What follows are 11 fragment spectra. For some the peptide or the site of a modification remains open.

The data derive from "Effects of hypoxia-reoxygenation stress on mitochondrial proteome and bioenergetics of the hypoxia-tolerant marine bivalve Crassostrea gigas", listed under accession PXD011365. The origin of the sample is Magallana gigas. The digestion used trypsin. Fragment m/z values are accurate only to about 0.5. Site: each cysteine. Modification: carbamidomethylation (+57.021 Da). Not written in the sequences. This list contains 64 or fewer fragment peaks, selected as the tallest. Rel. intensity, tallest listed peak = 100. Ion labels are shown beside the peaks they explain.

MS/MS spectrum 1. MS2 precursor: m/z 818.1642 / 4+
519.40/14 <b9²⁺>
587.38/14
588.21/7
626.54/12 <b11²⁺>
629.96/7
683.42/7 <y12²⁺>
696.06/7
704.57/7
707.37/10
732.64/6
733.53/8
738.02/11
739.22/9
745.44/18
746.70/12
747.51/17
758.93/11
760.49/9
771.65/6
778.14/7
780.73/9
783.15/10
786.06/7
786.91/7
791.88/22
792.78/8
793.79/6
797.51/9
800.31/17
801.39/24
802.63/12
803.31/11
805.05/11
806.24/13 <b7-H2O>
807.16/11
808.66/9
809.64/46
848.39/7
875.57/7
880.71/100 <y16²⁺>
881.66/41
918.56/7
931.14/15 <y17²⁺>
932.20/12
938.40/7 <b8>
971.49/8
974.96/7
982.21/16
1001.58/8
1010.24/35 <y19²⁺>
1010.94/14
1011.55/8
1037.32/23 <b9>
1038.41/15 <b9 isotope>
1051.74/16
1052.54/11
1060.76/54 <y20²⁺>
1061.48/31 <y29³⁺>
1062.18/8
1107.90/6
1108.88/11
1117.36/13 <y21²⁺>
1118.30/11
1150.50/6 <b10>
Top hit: SDHSYAYNVITGTTPVVVHGNGPIKPEFNR
Confidence: 0.90
Chemical formula: C146H221N41O45
Precursor mass error: +0.4 ppm
Matched intensity: 37%

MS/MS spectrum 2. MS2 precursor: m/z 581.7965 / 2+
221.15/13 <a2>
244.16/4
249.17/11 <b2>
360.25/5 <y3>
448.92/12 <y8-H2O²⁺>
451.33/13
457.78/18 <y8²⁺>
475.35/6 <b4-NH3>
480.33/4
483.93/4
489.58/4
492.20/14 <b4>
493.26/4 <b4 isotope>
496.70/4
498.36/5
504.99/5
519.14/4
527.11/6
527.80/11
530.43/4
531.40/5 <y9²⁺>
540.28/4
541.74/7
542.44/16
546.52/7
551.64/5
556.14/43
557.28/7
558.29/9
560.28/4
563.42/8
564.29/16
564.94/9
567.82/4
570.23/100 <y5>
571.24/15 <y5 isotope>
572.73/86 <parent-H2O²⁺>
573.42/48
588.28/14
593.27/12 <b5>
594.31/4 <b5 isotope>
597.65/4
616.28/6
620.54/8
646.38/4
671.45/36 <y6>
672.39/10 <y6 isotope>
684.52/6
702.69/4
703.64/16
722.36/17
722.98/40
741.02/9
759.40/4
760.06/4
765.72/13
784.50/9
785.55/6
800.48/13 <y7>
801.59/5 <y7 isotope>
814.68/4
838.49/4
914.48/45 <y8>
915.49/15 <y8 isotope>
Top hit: TFNETPINAR
Confidence: 0.99
Chemical formula: C50H79N15O17
Precursor mass error: +0.5 ppm
Matched intensity: 50%

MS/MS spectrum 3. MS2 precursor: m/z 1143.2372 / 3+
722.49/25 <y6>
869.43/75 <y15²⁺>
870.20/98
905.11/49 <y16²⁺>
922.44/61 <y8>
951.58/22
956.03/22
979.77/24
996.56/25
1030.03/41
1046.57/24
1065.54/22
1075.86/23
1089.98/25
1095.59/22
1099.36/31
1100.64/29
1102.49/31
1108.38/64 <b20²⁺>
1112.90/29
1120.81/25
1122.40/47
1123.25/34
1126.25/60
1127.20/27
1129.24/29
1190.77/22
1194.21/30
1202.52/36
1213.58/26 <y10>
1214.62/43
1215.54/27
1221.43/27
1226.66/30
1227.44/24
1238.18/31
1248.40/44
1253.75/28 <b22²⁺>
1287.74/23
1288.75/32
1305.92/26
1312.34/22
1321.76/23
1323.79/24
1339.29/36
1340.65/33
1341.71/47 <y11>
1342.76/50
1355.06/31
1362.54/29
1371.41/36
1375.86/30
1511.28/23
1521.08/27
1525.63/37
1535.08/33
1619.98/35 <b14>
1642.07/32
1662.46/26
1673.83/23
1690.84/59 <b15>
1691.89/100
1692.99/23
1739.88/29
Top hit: SVTVEYFDLLHTLTAPISVQYQSLCEASQK
Confidence: 0.60
Competing matches: something else (0.40)

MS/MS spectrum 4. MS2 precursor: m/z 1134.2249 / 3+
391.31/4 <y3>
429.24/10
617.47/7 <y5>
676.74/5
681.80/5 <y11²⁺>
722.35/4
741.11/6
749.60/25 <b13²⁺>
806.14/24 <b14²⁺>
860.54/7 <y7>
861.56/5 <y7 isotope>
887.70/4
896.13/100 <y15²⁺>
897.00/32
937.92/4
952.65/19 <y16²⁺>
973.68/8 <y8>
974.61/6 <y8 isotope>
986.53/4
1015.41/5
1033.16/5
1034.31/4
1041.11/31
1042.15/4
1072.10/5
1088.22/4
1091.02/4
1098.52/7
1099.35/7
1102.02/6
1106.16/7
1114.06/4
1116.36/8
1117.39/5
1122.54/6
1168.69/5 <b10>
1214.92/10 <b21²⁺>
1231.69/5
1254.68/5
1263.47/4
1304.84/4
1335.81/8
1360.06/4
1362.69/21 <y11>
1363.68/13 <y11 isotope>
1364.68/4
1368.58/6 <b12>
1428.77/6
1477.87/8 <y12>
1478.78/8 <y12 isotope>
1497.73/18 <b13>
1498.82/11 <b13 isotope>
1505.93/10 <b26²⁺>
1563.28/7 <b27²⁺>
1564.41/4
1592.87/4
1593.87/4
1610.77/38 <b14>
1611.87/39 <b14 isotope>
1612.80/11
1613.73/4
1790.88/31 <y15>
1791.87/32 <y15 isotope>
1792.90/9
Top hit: YAQNNLHIVDSLEIPTDDPEYIQDLIDTR
Confidence: 0.90
Chemical formula: C149H230N38O53
Precursor mass error: +1.7 ppm
Matched intensity: 64%

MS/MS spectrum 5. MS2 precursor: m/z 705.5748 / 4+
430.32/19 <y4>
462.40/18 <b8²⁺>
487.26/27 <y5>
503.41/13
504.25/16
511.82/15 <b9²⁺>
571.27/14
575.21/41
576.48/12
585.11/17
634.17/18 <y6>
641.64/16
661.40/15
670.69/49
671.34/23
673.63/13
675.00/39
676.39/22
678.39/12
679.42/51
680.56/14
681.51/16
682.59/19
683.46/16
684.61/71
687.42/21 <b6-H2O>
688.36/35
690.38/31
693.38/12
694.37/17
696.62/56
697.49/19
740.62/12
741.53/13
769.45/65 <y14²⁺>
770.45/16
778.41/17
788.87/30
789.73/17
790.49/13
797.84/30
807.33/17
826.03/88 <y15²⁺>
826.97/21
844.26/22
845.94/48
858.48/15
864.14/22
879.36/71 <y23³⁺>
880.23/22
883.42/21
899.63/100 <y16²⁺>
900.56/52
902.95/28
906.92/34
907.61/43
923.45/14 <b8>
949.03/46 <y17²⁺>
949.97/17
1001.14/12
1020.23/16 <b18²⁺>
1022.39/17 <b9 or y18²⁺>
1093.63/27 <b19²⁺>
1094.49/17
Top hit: LADKYNAM[+15.9949]VFIDECHGTGFFGPTGR
Confidence: 0.99
Chemical formula: C125H183N33O38S2
Precursor mass error: -5.0 ppm
Matched intensity: 32%

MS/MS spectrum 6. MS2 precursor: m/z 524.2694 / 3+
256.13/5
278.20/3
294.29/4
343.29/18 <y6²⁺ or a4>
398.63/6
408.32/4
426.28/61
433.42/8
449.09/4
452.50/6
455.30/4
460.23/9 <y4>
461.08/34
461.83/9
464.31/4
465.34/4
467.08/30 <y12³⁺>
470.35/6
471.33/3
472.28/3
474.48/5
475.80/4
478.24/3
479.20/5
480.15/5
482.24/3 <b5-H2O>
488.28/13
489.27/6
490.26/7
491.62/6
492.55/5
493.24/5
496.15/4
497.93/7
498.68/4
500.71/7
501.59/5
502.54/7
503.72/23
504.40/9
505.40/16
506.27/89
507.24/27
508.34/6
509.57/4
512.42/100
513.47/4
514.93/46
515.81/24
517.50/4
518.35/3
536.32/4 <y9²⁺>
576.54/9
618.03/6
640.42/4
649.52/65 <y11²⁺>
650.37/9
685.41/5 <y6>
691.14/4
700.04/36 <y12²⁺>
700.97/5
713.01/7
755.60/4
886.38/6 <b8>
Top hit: ATTPEKEEPKPSEK
Confidence: 0.99
Chemical formula: C67H111N17O26
Precursor mass error: -1.4 ppm
Matched intensity: 21%

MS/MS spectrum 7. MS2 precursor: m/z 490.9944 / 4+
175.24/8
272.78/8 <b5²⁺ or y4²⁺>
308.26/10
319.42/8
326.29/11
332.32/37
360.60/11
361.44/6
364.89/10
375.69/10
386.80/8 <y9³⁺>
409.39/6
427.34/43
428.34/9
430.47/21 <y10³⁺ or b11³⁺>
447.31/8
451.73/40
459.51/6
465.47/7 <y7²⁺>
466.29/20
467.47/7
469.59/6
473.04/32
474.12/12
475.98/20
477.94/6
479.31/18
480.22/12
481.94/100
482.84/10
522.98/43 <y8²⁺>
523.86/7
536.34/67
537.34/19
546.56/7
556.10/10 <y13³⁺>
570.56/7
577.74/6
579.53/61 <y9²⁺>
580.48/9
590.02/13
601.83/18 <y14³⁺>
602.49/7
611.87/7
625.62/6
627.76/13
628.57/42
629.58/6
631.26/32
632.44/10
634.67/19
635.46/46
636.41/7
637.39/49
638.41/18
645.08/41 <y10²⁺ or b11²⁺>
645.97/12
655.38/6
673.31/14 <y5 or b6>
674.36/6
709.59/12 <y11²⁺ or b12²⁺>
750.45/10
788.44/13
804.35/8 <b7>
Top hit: SAHFTEMIDKQEFHLK
Confidence: 0.99
Chemical formula: C88H133N23O26S
Precursor mass error: -1.4 ppm
Matched intensity: 22%

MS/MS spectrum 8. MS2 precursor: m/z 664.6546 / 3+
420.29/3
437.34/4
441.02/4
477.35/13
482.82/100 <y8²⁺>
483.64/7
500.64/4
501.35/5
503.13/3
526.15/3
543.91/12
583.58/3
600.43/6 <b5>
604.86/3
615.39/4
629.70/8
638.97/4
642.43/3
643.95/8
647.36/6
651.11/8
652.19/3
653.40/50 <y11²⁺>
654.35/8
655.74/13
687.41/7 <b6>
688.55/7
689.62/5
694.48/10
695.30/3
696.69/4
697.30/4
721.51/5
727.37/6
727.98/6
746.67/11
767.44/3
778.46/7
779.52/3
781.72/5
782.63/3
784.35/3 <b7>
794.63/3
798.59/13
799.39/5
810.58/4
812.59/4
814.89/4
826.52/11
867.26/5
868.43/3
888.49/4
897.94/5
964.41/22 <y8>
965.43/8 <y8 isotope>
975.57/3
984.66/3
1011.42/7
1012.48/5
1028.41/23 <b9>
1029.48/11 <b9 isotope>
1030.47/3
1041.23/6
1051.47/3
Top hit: VVTWNSPPFPGDDLEYR
Confidence: 0.90
Chemical formula: C92H130N22O28
Precursor mass error: -0.3 ppm
Matched intensity: 43%

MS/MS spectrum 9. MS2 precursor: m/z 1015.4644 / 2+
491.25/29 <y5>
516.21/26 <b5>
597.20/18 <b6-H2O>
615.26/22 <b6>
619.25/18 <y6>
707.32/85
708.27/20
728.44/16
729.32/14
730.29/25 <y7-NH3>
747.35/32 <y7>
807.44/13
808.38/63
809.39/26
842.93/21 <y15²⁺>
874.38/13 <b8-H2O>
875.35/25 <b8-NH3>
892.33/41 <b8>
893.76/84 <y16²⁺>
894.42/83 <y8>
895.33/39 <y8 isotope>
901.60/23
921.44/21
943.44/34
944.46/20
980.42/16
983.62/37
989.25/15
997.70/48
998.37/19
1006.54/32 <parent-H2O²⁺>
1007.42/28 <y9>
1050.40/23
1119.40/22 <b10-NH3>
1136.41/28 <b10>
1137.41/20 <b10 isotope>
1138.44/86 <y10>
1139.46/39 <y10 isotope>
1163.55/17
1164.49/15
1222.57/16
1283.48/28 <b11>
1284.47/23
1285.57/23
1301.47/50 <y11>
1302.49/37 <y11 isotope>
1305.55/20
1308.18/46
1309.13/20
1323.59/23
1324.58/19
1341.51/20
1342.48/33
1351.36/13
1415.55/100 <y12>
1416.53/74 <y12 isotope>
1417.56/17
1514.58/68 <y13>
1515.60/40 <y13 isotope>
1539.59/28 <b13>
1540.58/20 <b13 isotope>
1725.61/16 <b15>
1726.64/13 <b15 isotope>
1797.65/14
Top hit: DETGIVNYMIM[+15.9949]QQGEASK
Confidence: 0.99
Chemical formula: C84H136N22O32S2
Precursor mass error: +0.5 ppm
Matched intensity: 60%

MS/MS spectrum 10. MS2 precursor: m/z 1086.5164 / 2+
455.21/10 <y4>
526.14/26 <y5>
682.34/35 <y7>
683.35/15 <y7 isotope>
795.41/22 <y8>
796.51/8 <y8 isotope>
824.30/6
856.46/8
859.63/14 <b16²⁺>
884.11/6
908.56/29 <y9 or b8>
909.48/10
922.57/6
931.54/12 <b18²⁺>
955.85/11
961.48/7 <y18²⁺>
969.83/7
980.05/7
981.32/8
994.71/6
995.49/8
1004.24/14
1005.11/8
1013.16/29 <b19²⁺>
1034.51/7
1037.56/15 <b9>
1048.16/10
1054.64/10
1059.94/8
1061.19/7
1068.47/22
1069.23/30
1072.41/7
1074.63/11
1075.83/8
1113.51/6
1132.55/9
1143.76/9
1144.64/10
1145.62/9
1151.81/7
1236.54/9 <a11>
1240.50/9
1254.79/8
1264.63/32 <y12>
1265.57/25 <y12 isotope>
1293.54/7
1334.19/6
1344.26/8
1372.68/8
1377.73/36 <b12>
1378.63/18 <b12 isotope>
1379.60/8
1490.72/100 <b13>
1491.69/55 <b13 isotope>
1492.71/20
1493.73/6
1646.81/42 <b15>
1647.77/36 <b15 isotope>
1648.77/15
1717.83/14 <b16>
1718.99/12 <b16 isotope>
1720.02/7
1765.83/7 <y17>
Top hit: SYRPMESGENILIGVAGSYE
Confidence: 0.99
Chemical formula: C94H146N24O33S
Precursor mass error: -1.0 ppm
Matched intensity: 62%

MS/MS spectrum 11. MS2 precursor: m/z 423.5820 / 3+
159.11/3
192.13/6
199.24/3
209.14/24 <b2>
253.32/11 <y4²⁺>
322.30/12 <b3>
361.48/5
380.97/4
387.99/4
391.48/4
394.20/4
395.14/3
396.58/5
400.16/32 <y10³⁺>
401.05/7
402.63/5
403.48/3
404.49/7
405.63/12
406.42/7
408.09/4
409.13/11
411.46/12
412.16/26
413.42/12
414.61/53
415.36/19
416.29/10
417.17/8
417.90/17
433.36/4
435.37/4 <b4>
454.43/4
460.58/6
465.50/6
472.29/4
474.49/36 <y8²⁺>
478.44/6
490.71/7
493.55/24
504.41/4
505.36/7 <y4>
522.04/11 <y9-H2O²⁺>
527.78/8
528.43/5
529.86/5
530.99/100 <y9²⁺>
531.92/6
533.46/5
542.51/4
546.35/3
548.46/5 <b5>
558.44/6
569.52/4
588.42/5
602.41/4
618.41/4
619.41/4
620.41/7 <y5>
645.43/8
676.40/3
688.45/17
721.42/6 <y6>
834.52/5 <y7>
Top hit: AHIILTDTTKR
Confidence: 0.99
Chemical formula: C55H97N17O17
Precursor mass error: -0.5 ppm
Matched intensity: 39%